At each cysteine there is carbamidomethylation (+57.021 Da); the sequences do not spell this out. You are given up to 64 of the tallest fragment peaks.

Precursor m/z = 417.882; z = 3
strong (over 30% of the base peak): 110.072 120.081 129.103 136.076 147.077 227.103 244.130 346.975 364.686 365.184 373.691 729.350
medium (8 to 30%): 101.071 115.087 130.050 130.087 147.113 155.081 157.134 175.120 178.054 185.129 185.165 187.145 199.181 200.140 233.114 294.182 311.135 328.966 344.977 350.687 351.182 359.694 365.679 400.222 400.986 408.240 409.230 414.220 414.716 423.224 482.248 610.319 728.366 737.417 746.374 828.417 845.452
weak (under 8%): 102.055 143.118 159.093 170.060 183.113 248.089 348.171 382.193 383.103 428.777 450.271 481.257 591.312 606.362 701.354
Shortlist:
* QVHPFHVYPQ (tentative, 60%)
* other (tentative, 40%)
Observed mass: 1250.624 Da
Fragment annotation: 101.071 [a1] | 110.072 [immonium H] | 120.081 [immonium F] | 130.050 [y1-NH3] | 136.076 [immonium Y] | 147.077 [y1] | 200.140 [a2] | 227.103 [y2-NH3] | 244.130 [y2] | 348.171 [b3-NH3] | 364.686 [b6-H2O++] | 373.691 [b6++] | 414.220 [b7-H2O++] | 414.716 [b7-NH3++] | 423.224 [b7++] | 481.257 [int(VHPF)] | 728.366 [b6-H2O] | 729.350 [b6-NH3] | 746.374 [b6] | 828.417 [b7-NH3] | 845.452 [b7]

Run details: Organism of origin: Homo sapiens. The sample: strain: HEK293; material: cells; genotype: BAG3-FLAG + CaMKIIβ(D-S)-Myc overexpression; extract: anti-FLAG immunoprecipitate, BAG3 gel band, trypsin digest. Enzyme: trypsin. Measured on Q Exactive (HCD).